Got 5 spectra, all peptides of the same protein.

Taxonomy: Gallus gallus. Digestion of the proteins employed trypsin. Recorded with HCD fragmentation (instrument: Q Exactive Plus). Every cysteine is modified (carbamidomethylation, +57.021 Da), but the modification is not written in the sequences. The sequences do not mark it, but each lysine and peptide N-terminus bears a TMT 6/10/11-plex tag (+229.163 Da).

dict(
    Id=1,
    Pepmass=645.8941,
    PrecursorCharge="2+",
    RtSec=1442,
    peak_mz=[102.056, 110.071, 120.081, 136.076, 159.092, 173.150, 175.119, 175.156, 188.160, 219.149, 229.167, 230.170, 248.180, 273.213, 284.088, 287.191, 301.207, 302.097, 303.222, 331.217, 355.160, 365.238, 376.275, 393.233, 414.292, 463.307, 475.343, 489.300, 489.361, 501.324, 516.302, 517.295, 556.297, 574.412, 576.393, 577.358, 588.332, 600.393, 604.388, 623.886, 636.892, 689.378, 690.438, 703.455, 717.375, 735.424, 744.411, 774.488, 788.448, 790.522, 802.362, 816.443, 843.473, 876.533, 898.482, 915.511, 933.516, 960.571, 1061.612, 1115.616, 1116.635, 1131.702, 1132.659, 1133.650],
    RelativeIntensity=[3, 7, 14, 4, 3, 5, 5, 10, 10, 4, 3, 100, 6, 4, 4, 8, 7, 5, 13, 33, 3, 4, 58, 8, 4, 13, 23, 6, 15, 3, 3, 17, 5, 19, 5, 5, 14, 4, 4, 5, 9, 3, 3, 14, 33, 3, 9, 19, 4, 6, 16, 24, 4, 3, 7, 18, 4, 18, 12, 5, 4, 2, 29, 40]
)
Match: TWAEVVK, 99%
What each peak is:
- 102.056: imm E
- 159.092: imm W
- 230.170: intact tag
- 303.222: a1
- 331.217: b1
- 376.275: y1
- 475.343: y2
- 489.300: a2
- 517.295: b2
- 574.412: y3
- 588.332: b3
- 636.892: p-18(2+)
- 689.378: a4
- 703.455: y4
- 717.375: b4
- 774.488: y5
- 788.448: a5
- 816.443: b5
- 915.511: b6
- 960.571: y6

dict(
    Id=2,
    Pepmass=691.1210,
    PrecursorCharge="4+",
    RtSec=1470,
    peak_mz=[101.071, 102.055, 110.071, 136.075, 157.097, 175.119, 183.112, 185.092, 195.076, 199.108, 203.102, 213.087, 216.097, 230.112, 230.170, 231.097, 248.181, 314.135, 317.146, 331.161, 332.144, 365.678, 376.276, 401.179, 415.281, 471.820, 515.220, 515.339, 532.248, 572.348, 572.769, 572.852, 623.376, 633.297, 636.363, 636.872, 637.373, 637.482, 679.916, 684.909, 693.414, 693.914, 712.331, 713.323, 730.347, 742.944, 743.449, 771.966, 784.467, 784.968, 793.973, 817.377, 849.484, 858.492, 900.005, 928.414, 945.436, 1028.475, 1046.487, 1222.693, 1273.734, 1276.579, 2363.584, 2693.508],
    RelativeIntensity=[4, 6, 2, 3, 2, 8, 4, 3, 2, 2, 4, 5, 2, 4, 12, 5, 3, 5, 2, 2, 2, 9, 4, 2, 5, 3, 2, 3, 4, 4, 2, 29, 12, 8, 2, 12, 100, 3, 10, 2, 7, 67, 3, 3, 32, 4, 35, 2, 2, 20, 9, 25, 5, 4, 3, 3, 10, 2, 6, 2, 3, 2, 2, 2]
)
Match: IKEISDEIVTETQSPTNNER, 99%
What each peak is:
- 101.071: imm Q
- 102.055: imm E
- 157.097: SP-28 internal
- 175.119: y1
- 185.092: SP internal
- 199.108: PT internal
- 203.102: TE-28 internal
- 213.087: TE-18 internal
- 216.097: QS internal
- 230.112: TQ internal
- 230.170: intact tag
- 231.097: TE internal
- 314.135: TET-18 internal
- 317.146: TQS internal
- 332.144: TET internal
- 365.678: y6(2+)
- 401.179: y3-17
- 415.281: b3(2+)
- 471.820: b4(2+)
- 515.220: y4-17
- 515.339: b5(2+)
- 532.248: y4
- 572.852: b6(2+)
- 633.297: y5
- 637.373: b7(2+)
- 684.909: b8-18(2+)
- 693.914: b8(2+)
- 712.331: y6-18
- 713.323: y6-17
- 730.347: y6
- 743.449: b9(2+)
- 784.968: b10-18(2+)
- 793.973: b10(2+)
- 817.377: y7
- 849.484: b11-18(2+)
- 858.492: b11(2+)
- 900.005: b12-18(2+)
- 928.414: y8-17
- 945.436: y8
- 1028.475: y9-18
- 1046.487: y9
- 1273.734: b7
- 1276.579: y11

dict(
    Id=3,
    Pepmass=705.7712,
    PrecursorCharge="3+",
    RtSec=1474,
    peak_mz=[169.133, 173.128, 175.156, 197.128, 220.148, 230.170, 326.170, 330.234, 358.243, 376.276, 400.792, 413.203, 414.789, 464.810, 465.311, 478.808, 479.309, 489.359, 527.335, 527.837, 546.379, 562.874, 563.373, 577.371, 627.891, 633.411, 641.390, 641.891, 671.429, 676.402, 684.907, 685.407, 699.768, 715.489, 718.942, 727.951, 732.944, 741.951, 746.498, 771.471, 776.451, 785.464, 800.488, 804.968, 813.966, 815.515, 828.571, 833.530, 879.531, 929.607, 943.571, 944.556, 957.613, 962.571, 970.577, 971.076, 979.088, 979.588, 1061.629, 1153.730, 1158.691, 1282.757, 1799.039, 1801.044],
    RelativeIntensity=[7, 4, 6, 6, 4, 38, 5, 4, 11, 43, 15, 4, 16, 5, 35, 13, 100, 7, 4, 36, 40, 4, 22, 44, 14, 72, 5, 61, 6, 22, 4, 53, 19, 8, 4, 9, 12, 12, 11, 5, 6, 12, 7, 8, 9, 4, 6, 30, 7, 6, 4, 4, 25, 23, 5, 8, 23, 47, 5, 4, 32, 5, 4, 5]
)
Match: QKLEPVESLSGIK, 99%
What each peak is:
- 169.133: PV-28 internal
- 197.128: PV internal
- 230.170: intact tag
- 326.170: EPV internal
- 330.234: a1
- 358.243: b2(2+)
- 376.276: y1
- 413.203: PVES internal
- 414.789: b3(2+)
- 479.309: b4(2+)
- 489.359: y2
- 527.837: b5(2+)
- 546.379: y3
- 577.371: b6(2+)
- 633.411: y4
- 641.891: b7(2+)
- 676.402: b8-18(2+)
- 685.407: b8(2+)
- 699.768: p-18(3+)
- 715.489: b2
- 732.944: b9-18(2+)
- 741.951: b9(2+)
- 746.498: y5
- 776.451: b10-18(2+)
- 785.464: b10(2+)
- 804.968: b11-18(2+)
- 813.966: b11(2+)
- 815.515: y6-18
- 828.571: b3
- 833.530: y6
- 879.531: y12(2+)
- 944.556: y7-18
- 957.613: b4
- 962.571: y7
- 1061.629: y8
- 1153.730: b6
- 1158.691: y9

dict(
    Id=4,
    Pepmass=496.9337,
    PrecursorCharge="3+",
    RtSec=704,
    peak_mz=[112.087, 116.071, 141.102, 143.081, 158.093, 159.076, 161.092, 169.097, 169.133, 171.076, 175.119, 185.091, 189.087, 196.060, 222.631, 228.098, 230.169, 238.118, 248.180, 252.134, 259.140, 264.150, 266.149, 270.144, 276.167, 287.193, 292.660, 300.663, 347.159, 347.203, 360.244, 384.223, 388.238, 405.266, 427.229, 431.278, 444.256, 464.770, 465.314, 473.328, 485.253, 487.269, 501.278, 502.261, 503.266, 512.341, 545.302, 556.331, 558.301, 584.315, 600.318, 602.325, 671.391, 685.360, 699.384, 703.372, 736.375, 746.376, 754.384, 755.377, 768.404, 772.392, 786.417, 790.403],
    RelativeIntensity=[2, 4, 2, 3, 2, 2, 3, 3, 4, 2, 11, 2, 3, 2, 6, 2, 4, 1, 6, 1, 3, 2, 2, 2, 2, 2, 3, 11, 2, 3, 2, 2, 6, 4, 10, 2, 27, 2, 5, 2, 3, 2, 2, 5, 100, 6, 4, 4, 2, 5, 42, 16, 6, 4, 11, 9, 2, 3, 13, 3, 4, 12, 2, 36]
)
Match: GTDPVSTGTPATR, 99%
What each peak is:
- 112.087: imm R-17
- 141.102: PA-28 internal
- 158.093: y1-17
- 159.076: TG internal
- 161.092: ST-28 internal
- 169.097: PA internal
- 171.076: ST-18 internal
- 175.119: y1
- 189.087: ST internal
- 222.631: y4(2+)
- 230.169: intact tag
- 252.134: TPA-18 internal
- 259.140: y2-17
- 264.150: y5-18(2+)
- 270.144: TPA internal
- 276.167: y2
- 287.193: b1
- 292.660: y6-18(2+)
- 347.159: STGT internal
- 347.203: y3
- 360.244: a2
- 388.238: b2
- 427.229: y4-17
- 444.256: y4
- 485.253: b3-18
- 503.266: b3
- 545.302: y5
- 584.315: y6-18
- 600.318: b4
- 602.325: y6
- 671.391: a5
- 685.360: y7-18
- 699.384: b5
- 703.372: y7
- 768.404: b6-18
- 772.392: y8-18
- 786.417: b6
- 790.403: y8

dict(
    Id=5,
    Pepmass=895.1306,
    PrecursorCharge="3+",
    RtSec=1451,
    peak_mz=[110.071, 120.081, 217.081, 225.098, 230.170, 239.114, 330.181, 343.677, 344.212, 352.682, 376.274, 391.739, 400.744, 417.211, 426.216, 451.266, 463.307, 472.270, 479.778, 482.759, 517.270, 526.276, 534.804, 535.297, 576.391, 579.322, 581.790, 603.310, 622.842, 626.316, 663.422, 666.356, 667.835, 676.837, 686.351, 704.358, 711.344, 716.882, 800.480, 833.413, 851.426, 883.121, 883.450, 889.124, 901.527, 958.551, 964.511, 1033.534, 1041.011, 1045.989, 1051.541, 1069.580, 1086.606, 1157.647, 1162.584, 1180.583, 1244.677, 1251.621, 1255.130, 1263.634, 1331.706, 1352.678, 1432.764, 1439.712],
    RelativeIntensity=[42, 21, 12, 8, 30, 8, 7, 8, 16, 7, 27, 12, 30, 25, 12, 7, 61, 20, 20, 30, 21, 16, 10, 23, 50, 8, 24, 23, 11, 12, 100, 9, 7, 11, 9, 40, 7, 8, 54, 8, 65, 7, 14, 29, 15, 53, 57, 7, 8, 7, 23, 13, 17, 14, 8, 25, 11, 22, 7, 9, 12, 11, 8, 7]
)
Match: NQMTFLSEATSSAQGTHSLSK, 99%
What each peak is:
- 110.071: imm H
- 120.081: imm F
- 217.081: SE internal
- 225.098: HS internal
- 230.170: intact tag
- 239.114: TH internal
- 344.212: b1
- 376.274: y1
- 391.739: y5-18(2+)
- 400.744: y5(2+)
- 451.266: y6(2+)
- 463.307: y2
- 472.270: b2
- 479.778: y7(2+)
- 534.804: y8-18(2+)
- 535.297: y8-17(2+)
- 576.391: y3
- 579.322: y9(2+)
- 603.310: b3
- 622.842: y10(2+)
- 663.422: y4
- 666.356: y11(2+)
- 686.351: b4-18
- 704.358: b4
- 716.882: y12(2+)
- 800.480: y5
- 833.413: b5-18
- 851.426: b5
- 889.124: p-18(3+)
- 901.527: y6
- 958.551: y7
- 964.511: b6
- 1033.534: b7-18
- 1045.989: b18-17(2+)
- 1051.541: b7
- 1069.580: y8-17
- 1086.606: y8
- 1157.647: y9
- 1162.584: b8-18
- 1180.583: b8
- 1244.677: y10
- 1251.621: b9
- 1331.706: y11
- 1352.678: b10
- 1432.764: y12
- 1439.712: b11

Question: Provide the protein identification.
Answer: Marker of proliferation Ki-67 (MKI67, A0A8V0XI12).